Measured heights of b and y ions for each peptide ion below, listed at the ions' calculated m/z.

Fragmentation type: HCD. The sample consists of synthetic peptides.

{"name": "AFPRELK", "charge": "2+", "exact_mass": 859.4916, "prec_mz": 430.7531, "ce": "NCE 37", "m_z": [147.113, 219.113, 260.197, 321.700, 389.239, 395.235, 472.267, 545.341, 601.309, 642.393, 714.393, 789.462], "intensity": [16, 4, 8, 13, 2, 3, 7, 5, 7, 100, 1, 3], "ion": ["y1", "b2", "y2", "y5++", "y3", "y6++", "b4", "y4", "b5", "y5", "b6", "y6"]}

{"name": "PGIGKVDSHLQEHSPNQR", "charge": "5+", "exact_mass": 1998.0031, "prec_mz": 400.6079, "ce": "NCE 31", "m_z": [155.081, 175.119, 227.145, 257.640, 268.166, 276.679, 297.828, 301.156, 303.178, 325.187, 334.192, 369.686, 370.188, 378.208, 415.874, 417.220, 421.223, 434.207, 444.885, 446.238, 453.282, 466.909, 483.227, 495.920, 498.236, 502.780, 514.273, 516.250, 554.778, 566.285, 566.809, 577.956, 601.305, 623.308, 631.330, 666.824, 724.337, 738.364, 773.871, 867.407, 891.468, 995.465, 1004.552], "intensity": [36, 23, 1, 45, 13, 3, 2, 7, 17, 12, 2, 7, 3, 2, 9, 46, 6, 3, 9, 14, 8, 6, 11, 5, 7, 8, 100, 8, 12, 10, 12, 7, 23, 5, 15, 6, 7, 7, 6, 5, 2, 3, 2], "ion": ["b2", "y1", "b5++", "y4++", "b3", "b6++", "b9+++", "y5++", "y2", "b4", "b7++", "y6++", "y9+++", "b11+++", "y10+++", "y3", "b12+++", "y7++", "y11+++", "b9++", "b5", "b13+++", "y12+++", "b14+++", "y8++", "b10++", "y4", "y13+++", "y9++", "b16+++", "b11++", "y15+++", "y5", "y10++", "b12++", "y11++", "y12++", "y6", "y13++", "y7", "b9", "y8", "b10"]}

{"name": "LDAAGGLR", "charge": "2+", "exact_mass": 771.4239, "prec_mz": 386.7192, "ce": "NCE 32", "m_z": [175.119, 229.118, 237.145, 272.664, 288.203, 300.155, 345.224, 402.246, 473.283, 485.235, 544.320, 659.347], "intensity": [21, 54, 1, 1, 2, 12, 5, 53, 42, 1, 100, 65], "ion": ["y1", "b2", "y5++", "y6++", "y2", "b3", "y3", "y4", "y5", "b6", "y6", "y7"]}